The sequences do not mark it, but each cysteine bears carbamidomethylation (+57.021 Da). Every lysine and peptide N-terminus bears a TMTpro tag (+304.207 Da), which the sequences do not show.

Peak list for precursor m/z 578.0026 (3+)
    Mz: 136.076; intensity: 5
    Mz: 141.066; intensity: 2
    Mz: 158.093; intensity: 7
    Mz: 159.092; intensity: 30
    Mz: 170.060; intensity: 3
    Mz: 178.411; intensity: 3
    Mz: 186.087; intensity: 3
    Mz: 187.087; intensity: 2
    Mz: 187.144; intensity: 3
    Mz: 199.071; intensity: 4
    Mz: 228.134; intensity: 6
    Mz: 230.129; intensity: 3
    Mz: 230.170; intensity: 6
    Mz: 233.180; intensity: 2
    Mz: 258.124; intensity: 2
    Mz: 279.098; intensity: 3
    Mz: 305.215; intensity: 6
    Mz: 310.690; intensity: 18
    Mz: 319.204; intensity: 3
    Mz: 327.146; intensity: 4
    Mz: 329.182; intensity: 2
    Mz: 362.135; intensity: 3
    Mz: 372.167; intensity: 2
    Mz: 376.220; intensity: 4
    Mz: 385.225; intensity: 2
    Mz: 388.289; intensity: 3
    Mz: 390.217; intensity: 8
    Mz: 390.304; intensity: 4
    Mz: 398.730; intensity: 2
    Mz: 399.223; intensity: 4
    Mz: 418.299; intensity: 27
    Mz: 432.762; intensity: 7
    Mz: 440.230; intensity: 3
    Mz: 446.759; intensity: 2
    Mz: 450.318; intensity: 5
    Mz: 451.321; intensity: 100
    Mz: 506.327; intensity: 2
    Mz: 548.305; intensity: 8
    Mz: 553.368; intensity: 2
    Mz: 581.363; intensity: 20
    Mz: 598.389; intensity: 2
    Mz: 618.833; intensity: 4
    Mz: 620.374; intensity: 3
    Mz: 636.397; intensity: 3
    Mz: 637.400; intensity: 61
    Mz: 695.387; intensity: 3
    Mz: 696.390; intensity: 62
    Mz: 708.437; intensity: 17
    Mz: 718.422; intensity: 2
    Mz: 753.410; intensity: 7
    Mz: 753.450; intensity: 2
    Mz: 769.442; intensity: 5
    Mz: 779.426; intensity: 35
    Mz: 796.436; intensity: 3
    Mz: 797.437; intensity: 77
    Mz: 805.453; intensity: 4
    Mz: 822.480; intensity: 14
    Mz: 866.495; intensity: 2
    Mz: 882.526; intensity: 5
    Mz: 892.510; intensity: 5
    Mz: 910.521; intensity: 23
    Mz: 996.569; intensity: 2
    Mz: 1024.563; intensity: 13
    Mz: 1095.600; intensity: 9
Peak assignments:
y1	451.321
y2	637.400
y2^2	319.204
y3	708.437
y4	822.480
b1	418.299
b2	581.363
b3	696.390
b4	797.437
b5	910.521
b6	1024.563
b7	1095.600
y2-17	620.374
y2-17^2	310.690
y4-17	805.453
b4-18	779.426
b5-18	892.510
a1	390.304
a2	553.368
a4	769.442
a5	882.526
a6	996.569
prec^2	866.495
internal NA-28	158.093
internal NA	186.087
internal LN	228.134
internal AW-28	230.129
internal AW	258.124
internal YD	279.098
internal TLN	329.182
internal NAW	372.167
imm Y	136.076
imm W	159.092
cleaved tag	305.215
Peptide candidates:
#1 LYDTLNAWK, 0.99
Chemical formula: C69[13C]14H128N14[15N]4O21; Theoretical neutral mass: 1730.9853 Da; Backbone bonds with an ion: 8 of 8; Protein match: Eukaryotic translation initiation factor 3 subunit M (EIF3M, Q7L2H7); Location: 350-358; Measured neutral mass: 1730.986 Da; Order not fixed by the main ion series: none

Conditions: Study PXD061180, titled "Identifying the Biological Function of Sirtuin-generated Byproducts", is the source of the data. The biological source of the sample is Homo sapiens. The sample: strain: HCT116; material: cell lysate; extract: soluble fraction after 48-58 °C heat gradient; multiplexed treatments: water control, O-acetyl-ADP-ribose, ADP-ribose, nicotinamide, NAD, AMP (1 mM each). Digestion of the proteins employed trypsin. Instrument: Orbitrap Fusion Lumos (fragmentation by HCD).